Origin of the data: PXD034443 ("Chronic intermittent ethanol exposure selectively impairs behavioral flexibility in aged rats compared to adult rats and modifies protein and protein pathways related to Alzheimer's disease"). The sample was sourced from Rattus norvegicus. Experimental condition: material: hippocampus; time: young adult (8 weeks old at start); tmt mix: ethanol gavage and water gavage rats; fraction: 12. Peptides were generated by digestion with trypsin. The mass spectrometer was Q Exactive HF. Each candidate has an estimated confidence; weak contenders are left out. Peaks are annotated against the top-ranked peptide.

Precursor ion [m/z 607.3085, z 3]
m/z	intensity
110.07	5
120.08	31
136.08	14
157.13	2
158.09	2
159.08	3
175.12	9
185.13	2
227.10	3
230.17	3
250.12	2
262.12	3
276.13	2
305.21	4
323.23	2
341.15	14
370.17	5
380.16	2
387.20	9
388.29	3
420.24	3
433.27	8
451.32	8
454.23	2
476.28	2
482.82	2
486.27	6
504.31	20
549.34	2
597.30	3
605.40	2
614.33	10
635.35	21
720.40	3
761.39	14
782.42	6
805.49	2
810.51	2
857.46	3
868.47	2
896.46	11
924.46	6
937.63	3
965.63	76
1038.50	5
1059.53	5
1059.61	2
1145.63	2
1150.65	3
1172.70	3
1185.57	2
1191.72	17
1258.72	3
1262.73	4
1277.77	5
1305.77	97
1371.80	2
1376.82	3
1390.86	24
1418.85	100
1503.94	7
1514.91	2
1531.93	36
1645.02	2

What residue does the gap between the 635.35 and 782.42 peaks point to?
For a gap of 147.07, the match is phenylalanine (F), with residue mass 147.07.

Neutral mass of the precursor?
1818.904 Da = 3 × (m/z − 1.00728).

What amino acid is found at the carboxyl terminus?
R (arginine).

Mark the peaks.
175.12 = y1, 387.20 = y3, 486.27 = y4, 614.33 = y5, 761.39 = y6, 924.46 = y7, 1038.50 = y8, 1185.57 = y9, 433.27 = b1, 504.31 = b2, 635.35 = b3, 782.42 = b4, 896.46 = b5, 1059.53 = b6, 158.09 = y1-NH3, 370.17 = y3-NH3, 597.30 = y5-NH3, 868.47 = a5, 120.08 = F immonium, 136.08 = Y immonium, 305.21 = whole tag

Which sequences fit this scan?
[+304.2071]-QAMFNYFQVPDR
Certainty: 99%

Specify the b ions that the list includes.
b1, b2, b3, b4, b5 and b6.

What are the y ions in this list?
y1, y3, y4, y5, y6, y7, y8 and y9.

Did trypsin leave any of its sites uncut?
Count: 0.